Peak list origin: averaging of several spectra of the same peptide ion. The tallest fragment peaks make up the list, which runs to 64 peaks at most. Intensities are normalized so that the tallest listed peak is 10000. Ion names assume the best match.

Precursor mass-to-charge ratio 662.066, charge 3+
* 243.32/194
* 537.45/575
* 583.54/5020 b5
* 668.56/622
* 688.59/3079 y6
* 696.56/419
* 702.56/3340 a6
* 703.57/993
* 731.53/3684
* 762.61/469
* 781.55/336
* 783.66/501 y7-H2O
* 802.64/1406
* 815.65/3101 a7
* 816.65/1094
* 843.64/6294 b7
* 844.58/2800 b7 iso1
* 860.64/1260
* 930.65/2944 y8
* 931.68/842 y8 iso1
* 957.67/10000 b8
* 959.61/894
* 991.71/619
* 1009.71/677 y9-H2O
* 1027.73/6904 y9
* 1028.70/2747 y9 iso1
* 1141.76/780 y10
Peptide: IRELAFLNPELTIILTK
Confidence: probable
Other candidates: none close
Elemental formula: C93H158N22O25; Calculated monoisotopic mass: 1983.1768 Da; Matched intensity: 80%; Order not shown by the fragments: I1-A5, F6-L7, E10-L11, T12-K17

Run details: The sample was taken from Zea mays. Fragmentation by HCD. Fragment masses are of low resolution, good to about 0.5 m/z.